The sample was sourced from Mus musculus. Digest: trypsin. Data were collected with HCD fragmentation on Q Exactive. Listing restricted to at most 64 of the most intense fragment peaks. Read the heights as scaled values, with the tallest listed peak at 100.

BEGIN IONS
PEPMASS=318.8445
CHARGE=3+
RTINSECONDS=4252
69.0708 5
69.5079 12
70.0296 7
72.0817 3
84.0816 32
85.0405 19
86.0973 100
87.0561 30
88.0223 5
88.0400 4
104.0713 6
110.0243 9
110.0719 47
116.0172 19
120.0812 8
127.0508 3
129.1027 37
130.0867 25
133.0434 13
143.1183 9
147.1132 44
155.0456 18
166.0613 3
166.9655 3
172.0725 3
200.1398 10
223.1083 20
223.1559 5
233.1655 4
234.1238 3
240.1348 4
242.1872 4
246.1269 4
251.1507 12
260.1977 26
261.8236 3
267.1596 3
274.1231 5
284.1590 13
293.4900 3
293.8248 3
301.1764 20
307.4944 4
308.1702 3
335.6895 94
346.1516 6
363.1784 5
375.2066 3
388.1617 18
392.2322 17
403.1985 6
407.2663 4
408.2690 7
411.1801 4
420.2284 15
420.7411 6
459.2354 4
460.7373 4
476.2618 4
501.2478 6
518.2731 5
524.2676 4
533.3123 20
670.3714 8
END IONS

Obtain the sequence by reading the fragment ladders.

The precursor at m/z 318.8445 with charge 3+ has a neutral mass of 953.512 Da.

y ions: C-terminus first, starting mass water plus a proton (19.018):
y1 147.1132: +128.0954 = K
y2 260.1977: +113.0845 = L/I
y3 420.2284: +160.0307 = C(+57.02)
y4 533.3123: +113.0839 = L/I
y5 670.3714: +137.0591 = H
Last y ion to MH+: 284.15 = a gap (could be Q + R, in either order)

Putting the steps together: <gap 284.15>HLC(+57.02)LK. This is not a full sequence. L is written for L/I.

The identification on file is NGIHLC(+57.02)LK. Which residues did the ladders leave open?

Gap 284.15 -> NGI (284.148)
The peptide's calculated mass is 953.512 Da.

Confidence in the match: high
Fragment assignments: 84.0816 -> imm K-NH3, 86.0973 -> imm L/I, 87.0561 -> a1+, 110.0719 -> imm H, 129.1027 -> y1-H2O+, 130.0867 -> y1-NH3+, 133.0434 -> imm C(cam), 147.1132 -> y1+, 155.0456 -> b2-NH3+, 172.0725 -> b2+, 223.1559 -> int. IH-CO, 242.1872 -> y2-H2O+, 246.1269 -> int. LC(+57.02)-CO, 251.1507 -> int. IH, 260.1977 -> y2+, 261.8236 -> y6+++, 267.1596 -> y4++, 274.1231 -> int. LC(+57.02), 308.1702 -> int. GIH, 335.6895 -> y5++, 392.2322 -> y6++, 403.1985 -> y3-NH3+, 411.1801 -> int. HLC(+57.02), 420.2284 -> y3+, 420.7411 -> y7++, 518.2731 -> b5-NH3+, 524.2676 -> int. IHLC(+57.02), 533.3123 -> y4+, 670.3714 -> y5+